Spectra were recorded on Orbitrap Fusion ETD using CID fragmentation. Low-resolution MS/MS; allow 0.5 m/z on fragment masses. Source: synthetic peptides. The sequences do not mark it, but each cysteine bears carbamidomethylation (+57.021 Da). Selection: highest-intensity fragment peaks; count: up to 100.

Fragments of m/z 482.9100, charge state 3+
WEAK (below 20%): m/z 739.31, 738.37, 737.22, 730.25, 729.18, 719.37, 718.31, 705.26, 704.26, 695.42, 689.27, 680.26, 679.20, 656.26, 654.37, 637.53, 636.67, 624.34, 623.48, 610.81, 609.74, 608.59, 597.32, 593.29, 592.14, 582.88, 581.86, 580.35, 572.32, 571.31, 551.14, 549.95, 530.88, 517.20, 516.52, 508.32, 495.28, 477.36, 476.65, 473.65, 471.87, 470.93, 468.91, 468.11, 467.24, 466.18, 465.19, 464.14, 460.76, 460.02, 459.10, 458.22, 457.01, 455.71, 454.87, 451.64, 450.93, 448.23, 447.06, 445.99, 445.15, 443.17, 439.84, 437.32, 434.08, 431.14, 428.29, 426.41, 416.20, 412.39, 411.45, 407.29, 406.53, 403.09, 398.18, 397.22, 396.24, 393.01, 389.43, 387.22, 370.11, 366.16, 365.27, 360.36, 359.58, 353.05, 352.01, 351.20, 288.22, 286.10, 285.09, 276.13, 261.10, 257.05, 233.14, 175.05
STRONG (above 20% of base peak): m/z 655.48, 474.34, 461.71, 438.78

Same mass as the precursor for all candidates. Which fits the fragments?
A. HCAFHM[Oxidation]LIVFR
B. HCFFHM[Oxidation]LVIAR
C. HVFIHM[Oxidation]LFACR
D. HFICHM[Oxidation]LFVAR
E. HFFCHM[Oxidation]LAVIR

Option E.

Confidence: 99%
Fragment matches:
a(2) 257.05
b(2) 285.09
b(5)++ 365.27
y(3) 387.22
y(7)++ 428.29
b(6)++ 438.78
y(4) 458.22
y(4) M+1 459.10
y(8)++ 508.32
y(5) 571.31
y(5) M+1 572.32
y(9)++ 581.86
b(4) 592.14
b(4) M+1 593.29
y(10)++ 655.48
y(6) 718.31
y(6) M+1 719.37
b(5) 729.18
b(5) M+1 730.25